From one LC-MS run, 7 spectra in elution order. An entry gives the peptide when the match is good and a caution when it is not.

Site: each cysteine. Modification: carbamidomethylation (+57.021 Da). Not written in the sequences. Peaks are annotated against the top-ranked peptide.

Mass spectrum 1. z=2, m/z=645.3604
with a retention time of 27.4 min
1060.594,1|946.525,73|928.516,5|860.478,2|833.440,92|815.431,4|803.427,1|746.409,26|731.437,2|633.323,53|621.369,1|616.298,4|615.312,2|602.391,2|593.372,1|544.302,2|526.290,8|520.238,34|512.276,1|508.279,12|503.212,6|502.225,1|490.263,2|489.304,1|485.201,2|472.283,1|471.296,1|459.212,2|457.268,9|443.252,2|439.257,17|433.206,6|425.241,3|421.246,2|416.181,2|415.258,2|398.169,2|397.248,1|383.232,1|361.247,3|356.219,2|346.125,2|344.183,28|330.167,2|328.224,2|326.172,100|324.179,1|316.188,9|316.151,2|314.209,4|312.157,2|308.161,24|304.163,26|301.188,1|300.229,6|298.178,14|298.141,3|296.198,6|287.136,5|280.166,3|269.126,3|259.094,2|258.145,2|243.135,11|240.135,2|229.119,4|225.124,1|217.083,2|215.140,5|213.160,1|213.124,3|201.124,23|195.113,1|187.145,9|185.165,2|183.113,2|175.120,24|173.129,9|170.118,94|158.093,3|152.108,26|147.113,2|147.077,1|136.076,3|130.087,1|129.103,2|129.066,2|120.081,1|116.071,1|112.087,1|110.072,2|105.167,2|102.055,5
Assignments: 102.06 -> a1, 112.09 -> immonium R-17, 158.09 -> y1-17, 173.13 -> LS-28 internal, 175.12 -> y1, 183.11 -> LS-18 internal, 201.12 -> LS internal, 217.08 -> SE internal, 259.09 -> EE internal, 287.14 -> y2-17, 296.20 -> LSI-18 internal, 300.23 -> K[+86.0368]L-28 internal, 304.16 -> y2, 308.16 -> y5-18^2+, 312.16 -> LSE-18 internal, 314.21 -> LSI internal, 316.19 -> a2, 326.17 -> b2-18, 328.22 -> K[+86.0368]L internal, 330.17 -> LSE internal, 344.18 -> b2, 346.13 -> SEE internal, 397.25 -> K[+86.0368]LS-18 internal, 415.26 -> K[+86.0368]LS internal, 416.18 -> y3-17, 433.21 -> y3, 439.26 -> b3-18, 443.25 -> ILSE internal, 457.27 -> b3, 459.21 -> LSEE internal, 502.23 -> y4-18, 503.21 -> y4-17, 520.24 -> y4, 526.29 -> b4-18, 544.30 -> b4, 615.31 -> y5-18, 616.30 -> y5-17, 633.32 -> y5, 746.41 -> y6, 815.43 -> y7-18, 833.44 -> y7, 928.52 -> y8-18, 946.53 -> y8
Suggested sequence: EK[+86.0368]LSILSEER
Probability correct: 90%
Precursor error: +14.6 ppm | Neutral mass: 1288.706 Da

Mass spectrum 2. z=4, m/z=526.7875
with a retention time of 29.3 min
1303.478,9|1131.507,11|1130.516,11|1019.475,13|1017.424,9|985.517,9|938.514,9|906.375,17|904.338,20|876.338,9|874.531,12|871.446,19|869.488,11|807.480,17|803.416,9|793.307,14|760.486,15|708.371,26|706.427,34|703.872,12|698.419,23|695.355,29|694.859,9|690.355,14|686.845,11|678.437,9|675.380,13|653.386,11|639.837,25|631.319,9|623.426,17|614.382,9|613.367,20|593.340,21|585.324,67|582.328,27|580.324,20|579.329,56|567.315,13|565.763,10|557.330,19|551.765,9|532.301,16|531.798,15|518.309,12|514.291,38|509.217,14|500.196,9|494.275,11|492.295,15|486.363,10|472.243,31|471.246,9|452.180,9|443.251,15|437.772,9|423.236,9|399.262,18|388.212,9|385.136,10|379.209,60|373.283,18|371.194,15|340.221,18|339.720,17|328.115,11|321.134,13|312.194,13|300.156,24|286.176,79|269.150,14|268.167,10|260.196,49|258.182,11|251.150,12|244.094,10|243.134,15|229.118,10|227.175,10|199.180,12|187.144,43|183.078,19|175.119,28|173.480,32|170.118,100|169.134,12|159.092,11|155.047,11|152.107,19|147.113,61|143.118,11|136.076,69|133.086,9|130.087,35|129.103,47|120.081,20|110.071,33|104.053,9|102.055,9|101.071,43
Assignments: 101.07 -> immonium Q, 104.05 -> immonium M, 110.07 -> immonium H, 129.10 -> y1-18, 130.09 -> y1-17, 147.11 -> y1, 187.14 -> y3^2+, 258.18 -> a2, 260.20 -> y2, 268.17 -> b2-18, 269.15 -> b2-17, 286.18 -> b2, 300.16 -> LDA internal, 373.28 -> y3, 388.21 -> HHL internal, 399.26 -> b3, 437.77 -> y7^2+, 443.25 -> K[+86.0368]LD internal, 471.25 -> b8^2+, 486.36 -> y4, 514.29 -> b4, 531.80 -> y9^2+, 532.30 -> y9^2+ 13C, 557.33 -> a5, 567.32 -> b5-18, 582.33 -> y10^2+, 585.32 -> b5, 623.43 -> y5, 631.32 -> y11-17^2+, 639.84 -> y11^2+, 694.86 -> y12-18^2+, 695.36 -> y12-17^2+, 698.42 -> b6, 703.87 -> y12^2+, 760.49 -> y6, 874.53 -> y7
Suggested sequence: AK[+86.0368]LDALQDTGMNHHLLLK
Probability correct: 85%
Precursor error: +3.0 ppm | Neutral mass: 2103.121 Da

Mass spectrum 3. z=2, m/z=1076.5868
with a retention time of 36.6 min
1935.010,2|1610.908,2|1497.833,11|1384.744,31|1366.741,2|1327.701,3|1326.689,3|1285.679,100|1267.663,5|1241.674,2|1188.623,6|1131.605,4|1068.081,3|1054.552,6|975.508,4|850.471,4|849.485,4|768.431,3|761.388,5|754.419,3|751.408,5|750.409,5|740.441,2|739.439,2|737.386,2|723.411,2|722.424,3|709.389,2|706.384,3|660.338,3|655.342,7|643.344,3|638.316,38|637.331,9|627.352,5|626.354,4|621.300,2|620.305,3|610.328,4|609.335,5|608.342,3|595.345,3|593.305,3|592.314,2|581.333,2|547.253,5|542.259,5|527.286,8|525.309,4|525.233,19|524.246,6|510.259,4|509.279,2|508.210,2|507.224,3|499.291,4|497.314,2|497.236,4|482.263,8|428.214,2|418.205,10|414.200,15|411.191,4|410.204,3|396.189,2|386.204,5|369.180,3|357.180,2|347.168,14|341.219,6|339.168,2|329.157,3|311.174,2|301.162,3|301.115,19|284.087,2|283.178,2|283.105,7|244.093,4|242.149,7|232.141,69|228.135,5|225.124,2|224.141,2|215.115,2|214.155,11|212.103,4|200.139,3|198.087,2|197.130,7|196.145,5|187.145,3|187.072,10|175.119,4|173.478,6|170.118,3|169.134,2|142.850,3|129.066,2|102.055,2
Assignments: 102.06 -> immonium E, 169.13 -> VP-28 internal, 175.12 -> y1, 187.07 -> GE internal, 197.13 -> VP internal, 200.14 -> NL-28 internal, 212.10 -> PGG internal, 214.16 -> a2, 215.12 -> y2-17, 224.14 -> b2-18, 225.12 -> b2-17, 228.14 -> NL internal, 232.14 -> y2, 242.15 -> b2, 244.09 -> EN internal, 283.11 -> GEN-18 internal, 301.12 -> GEN internal, 311.17 -> VPGG internal, 329.16 -> y3-18, 339.17 -> ENL-18 internal, 341.22 -> NLI internal, 347.17 -> y3, 357.18 -> ENL internal, 410.20 -> b4-18, 411.19 -> b4-17, 414.20 -> IGEN internal, 418.21 -> y4, 428.21 -> b4, 524.25 -> b5-18, 525.23 -> b5-17, 542.26 -> b5, 547.25 -> y5, 626.35 -> PGGVK[+86.0368]T internal, 637.33 -> b6-18, 638.32 -> b6-17, 643.34 -> y12^2+, 655.34 -> b6, 660.34 -> y6, 750.41 -> b7-18, 751.41 -> b7-17, 761.39 -> y7, 768.43 -> b7, 849.49 -> b8-18, 850.47 -> b8-17, 975.51 -> y8, 1068.08 -> prec-17^2+, 1131.61 -> y10, 1188.62 -> y11, 1267.66 -> y12-18, 1285.68 -> y12, 1366.74 -> y13-18, 1384.74 -> y13, 1497.83 -> y14, 1610.91 -> y15
Suggested sequence: QIGENLIVPGGVK[+86.0368]TIEAN[+0.9840]GR
Probability correct: 40%
Neutral mass: 2151.159 Da

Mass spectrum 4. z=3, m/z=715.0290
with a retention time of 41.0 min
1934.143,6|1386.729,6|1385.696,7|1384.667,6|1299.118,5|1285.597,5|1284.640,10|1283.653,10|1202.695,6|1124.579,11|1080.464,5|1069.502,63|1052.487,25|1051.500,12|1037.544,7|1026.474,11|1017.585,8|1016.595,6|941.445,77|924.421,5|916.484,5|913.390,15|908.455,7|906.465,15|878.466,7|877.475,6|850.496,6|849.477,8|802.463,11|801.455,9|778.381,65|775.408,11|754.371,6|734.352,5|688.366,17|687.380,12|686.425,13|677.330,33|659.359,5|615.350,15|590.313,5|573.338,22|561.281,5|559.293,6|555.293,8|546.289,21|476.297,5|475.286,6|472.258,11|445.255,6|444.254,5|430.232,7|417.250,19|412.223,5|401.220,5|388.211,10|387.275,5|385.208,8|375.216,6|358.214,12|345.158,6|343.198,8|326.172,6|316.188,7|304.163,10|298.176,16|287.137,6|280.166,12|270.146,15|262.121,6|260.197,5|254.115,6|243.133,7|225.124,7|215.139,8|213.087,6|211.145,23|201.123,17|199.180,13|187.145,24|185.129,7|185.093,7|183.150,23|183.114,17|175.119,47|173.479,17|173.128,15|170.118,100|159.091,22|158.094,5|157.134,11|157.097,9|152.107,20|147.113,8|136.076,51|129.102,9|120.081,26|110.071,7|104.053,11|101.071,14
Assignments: 101.07 -> immonium Q, 104.05 -> immonium M, 120.08 -> immonium F, 136.08 -> immonium Y, 157.10 -> SP-28 internal, 158.09 -> y1-17, 173.13 -> a2, 175.12 -> y1, 183.11 -> b2-18, 183.15 -> PL-28 internal, 185.09 -> SP internal, 201.12 -> b2, 211.15 -> PL internal, 215.14 -> EL-28 internal, 225.12 -> EL-18 internal, 243.13 -> EL internal, 262.12 -> FN internal, 270.15 -> b3-18, 280.17 -> SPL-18 internal, 287.14 -> y2-17, 298.18 -> SPL internal, 304.16 -> y2, 316.19 -> TK[+86.0368] internal, 343.20 -> K[+86.0368]Q internal, 358.21 -> PLF internal, 385.21 -> b4, 412.22 -> NTK[+86.0368]-18 internal, 417.25 -> y3, 430.23 -> NTK[+86.0368] internal, 472.26 -> PLFN internal, 546.29 -> y4, 677.33 -> y5, 778.38 -> y6, 924.42 -> y7-17, 941.45 -> y7, 1051.50 -> y8-18, 1052.49 -> y8-17, 1069.50 -> y8, 1283.65 -> y9, 1384.67 -> y10
Suggested sequence: ISSPLFNTK[+86.0368]QYTMELER
Probability correct: 90%
Precursor error: -0.7 ppm | Neutral mass: 2142.065 Da

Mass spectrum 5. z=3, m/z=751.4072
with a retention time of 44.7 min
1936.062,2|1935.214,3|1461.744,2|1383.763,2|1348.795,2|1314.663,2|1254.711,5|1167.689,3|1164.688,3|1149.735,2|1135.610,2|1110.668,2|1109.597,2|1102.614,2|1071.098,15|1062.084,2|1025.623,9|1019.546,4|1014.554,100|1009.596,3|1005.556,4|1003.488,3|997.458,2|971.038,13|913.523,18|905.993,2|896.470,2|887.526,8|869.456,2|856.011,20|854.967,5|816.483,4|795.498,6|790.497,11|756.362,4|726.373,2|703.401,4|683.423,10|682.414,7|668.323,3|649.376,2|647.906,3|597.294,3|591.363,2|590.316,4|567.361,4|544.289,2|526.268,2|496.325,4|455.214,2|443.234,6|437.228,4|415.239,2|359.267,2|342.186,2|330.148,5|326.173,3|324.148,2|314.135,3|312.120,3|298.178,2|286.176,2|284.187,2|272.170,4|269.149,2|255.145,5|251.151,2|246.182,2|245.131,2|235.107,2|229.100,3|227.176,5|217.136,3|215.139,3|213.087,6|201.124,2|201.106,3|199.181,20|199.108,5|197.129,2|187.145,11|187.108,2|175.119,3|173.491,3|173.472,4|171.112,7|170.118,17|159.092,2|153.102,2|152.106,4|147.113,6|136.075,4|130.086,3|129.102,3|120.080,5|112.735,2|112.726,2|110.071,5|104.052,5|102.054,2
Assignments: 102.05 -> immonium E, 104.05 -> immonium M, 110.07 -> immonium H, 129.10 -> y1-18, 130.09 -> y1-17, 147.11 -> y1, 159.09 -> immonium W, 171.11 -> a2, 199.11 -> b2, 246.18 -> y2, 330.15 -> b3, 359.27 -> y3, 415.24 -> a4, 443.23 -> b4, 496.33 -> y4, 526.27 -> b5-18, 544.29 -> b5, 682.41 -> y5, 756.36 -> b7, 795.50 -> y6, 854.97 -> y14^2+, 869.46 -> b8, 1110.67 -> y8, 1167.69 -> y9, 1254.71 -> y10, 1383.76 -> y11
Suggested sequence: TPMITPDLESGTK[+86.0368]LWHLVK
Probability correct: 85%
Precursor error: +3.3 ppm | Neutral mass: 2251.200 Da

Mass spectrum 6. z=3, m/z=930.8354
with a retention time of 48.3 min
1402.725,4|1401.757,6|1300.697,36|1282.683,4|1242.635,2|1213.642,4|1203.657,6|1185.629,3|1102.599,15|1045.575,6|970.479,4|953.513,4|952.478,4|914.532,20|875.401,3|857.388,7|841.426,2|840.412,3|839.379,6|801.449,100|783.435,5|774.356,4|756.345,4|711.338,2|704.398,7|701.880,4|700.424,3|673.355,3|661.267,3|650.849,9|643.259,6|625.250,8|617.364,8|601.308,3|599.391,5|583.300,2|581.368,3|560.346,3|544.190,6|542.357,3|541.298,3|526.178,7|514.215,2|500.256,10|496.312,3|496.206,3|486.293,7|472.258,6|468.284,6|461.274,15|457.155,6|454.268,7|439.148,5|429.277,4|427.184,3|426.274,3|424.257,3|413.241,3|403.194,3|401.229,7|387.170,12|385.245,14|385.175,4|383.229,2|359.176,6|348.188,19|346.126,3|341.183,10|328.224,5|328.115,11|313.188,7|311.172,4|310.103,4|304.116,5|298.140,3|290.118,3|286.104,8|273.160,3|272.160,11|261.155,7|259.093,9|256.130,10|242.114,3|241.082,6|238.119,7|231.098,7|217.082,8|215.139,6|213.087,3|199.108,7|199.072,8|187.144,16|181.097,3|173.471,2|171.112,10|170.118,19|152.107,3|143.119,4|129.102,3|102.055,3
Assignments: 102.06 -> a1, 129.10 -> y1-18, 143.12 -> GL-28 internal, 171.11 -> GL internal, 187.14 -> LT-28 internal, 199.07 -> ES-18 internal, 215.14 -> LT internal, 217.08 -> ES internal, 231.10 -> a2, 241.08 -> b2-18, 242.11 -> PSG internal, 259.09 -> b2, 261.16 -> y3, 272.16 -> y6-17^2+, 286.10 -> SES-18 internal, 290.12 -> TGM internal, 304.12 -> SES internal, 328.12 -> b3-18, 328.22 -> LK[+86.0368] internal, 341.18 -> PSGV internal, 346.13 -> b3, 348.19 -> y4, 385.25 -> LK[+86.0368]G internal, 401.23 -> y9^2+, 454.27 -> PSGVL internal, 457.16 -> b4-18, 461.27 -> y5, 486.29 -> TLK[+86.0368]G internal, 541.30 -> PSGVLS internal, 542.36 -> LTLK[+86.0368] internal, 544.19 -> b5-18, 560.35 -> y6, 617.36 -> y7, 643.26 -> b6-18, 661.27 -> b6, 704.40 -> y8, 756.35 -> b7-18, 774.36 -> b7, 783.44 -> y9-18, 801.45 -> y9, 857.39 -> b8-18, 875.40 -> b8, 914.53 -> y10, 970.48 -> b9-18, 1045.58 -> y11, 1102.60 -> y12, 1185.63 -> y13-18, 1203.66 -> y13
Suggested sequence: EESESVLTLK[+86.0368]GLTP[+15.9949]TGMLPSGVLSGGK with an M+1 precursor
Probability correct: 85%
Neutral mass: 2789.484 Da (M+1 peak)

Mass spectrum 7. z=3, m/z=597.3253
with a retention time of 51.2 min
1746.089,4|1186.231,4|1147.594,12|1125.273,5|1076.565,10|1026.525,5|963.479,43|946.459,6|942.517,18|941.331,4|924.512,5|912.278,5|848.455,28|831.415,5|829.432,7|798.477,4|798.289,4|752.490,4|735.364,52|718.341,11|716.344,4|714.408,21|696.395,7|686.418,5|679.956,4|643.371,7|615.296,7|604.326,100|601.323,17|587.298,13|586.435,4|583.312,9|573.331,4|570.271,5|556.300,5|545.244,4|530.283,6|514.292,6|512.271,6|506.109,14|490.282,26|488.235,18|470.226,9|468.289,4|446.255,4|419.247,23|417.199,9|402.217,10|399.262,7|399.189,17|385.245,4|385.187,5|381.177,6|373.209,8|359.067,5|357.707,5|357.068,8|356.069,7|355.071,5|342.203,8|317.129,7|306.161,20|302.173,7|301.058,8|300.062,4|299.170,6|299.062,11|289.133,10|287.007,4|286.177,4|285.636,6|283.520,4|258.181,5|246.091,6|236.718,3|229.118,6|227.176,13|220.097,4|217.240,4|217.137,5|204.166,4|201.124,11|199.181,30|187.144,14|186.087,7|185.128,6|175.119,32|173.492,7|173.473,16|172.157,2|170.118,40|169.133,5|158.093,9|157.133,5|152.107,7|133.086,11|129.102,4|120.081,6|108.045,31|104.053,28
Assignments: 104.05 -> immonium M, 157.13 -> AI-28 internal, 158.09 -> y1-17, 175.12 -> y1, 185.13 -> AI internal, 186.09 -> NA internal, 199.18 -> a2, 201.12 -> LD-28 internal, 227.18 -> b2, 229.12 -> LD internal, 246.09 -> MN internal, 258.18 -> K[+86.0368]A-28 internal, 286.18 -> K[+86.0368]A internal, 289.13 -> y2-17, 299.17 -> NAL internal, 302.17 -> SK[+86.0368] internal, 306.16 -> y2, 317.13 -> MNA internal, 342.20 -> b3, 357.71 -> b6^2+, 373.21 -> SK[+86.0368]A internal, 399.19 -> DSK[+86.0368]-18 internal, 399.26 -> K[+86.0368]AI internal, 402.22 -> y3-17, 417.20 -> DSK[+86.0368] internal, 419.25 -> y3, 488.24 -> DSK[+86.0368]A internal, 490.28 -> y4, 514.29 -> K[+86.0368]AID internal, 530.28 -> LDSK[+86.0368] internal, 587.30 -> y5-17, 604.33 -> y5, 643.37 -> b5, 696.40 -> b6-18, 714.41 -> b6, 718.34 -> y6-17, 735.36 -> y6, 831.42 -> y7-17, 848.46 -> y7, 924.51 -> b8-18, 942.52 -> b8, 946.46 -> y8-17, 963.48 -> y8, 1076.57 -> y9, 1147.59 -> y10
Suggested sequence: ILDSK[+86.0368]AIDLMNALMR
Probability correct: 90%
Precursor error: +3.5 ppm | Neutral mass: 1788.954 Da

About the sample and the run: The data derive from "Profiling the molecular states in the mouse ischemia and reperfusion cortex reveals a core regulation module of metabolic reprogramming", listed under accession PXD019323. The biological source of the sample is Mus musculus. The study examines how lactate accumulating during the ischemia stage of ischemic stroke affects brain injury through protein lysine lactylation. Label-free proteome and lactylproteome profiling compared mouse ischemic cortex from sham mice, mice after 6 h ischemia, and mice after 1.5 h ischemia plus 24 h reperfusion, with three replicates per group. The peptides result from digestion with trypsin. Setup: Q Exactive Plus, HCD.